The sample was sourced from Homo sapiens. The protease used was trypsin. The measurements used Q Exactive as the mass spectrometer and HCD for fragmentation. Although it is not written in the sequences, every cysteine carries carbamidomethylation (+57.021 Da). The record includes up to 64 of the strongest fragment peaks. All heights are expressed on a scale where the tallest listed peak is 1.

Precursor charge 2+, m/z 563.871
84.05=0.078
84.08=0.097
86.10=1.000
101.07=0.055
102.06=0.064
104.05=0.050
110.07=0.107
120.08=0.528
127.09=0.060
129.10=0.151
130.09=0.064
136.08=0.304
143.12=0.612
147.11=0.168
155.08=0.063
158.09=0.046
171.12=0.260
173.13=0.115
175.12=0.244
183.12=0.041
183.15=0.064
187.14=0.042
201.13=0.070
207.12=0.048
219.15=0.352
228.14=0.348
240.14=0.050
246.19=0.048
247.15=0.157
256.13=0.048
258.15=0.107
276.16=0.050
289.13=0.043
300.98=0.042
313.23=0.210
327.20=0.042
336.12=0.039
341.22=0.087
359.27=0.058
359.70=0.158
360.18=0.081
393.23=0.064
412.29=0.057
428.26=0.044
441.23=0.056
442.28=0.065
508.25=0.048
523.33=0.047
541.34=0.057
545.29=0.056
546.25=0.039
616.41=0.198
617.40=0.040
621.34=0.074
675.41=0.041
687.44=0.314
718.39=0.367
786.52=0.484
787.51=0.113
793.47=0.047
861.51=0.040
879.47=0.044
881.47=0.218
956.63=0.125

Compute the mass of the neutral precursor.
In daltons, 1125.727, from (m/z − 1.00728) × 2.

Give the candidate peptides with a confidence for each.
GLGIVAGSLLVK
Chance of being right: 99%

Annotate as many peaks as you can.
84.08: K-NH3 immonium, 86.10: L/I immonium, 129.10: y1-H2O, 130.09: y1-NH3, 143.12: a2, 147.11: y1, 171.12: b2, 173.13: int(SL-CO), 183.12: int(SL-H2O), 201.13: int(SL), 228.14: b3, 240.14: int(GSL-H2O), 246.19: y2, 258.15: int(GSL), 313.23: a4, 341.22: b4, 359.27: y3, 616.41: y6, 687.44: y7, 786.52: y8, 956.63: y10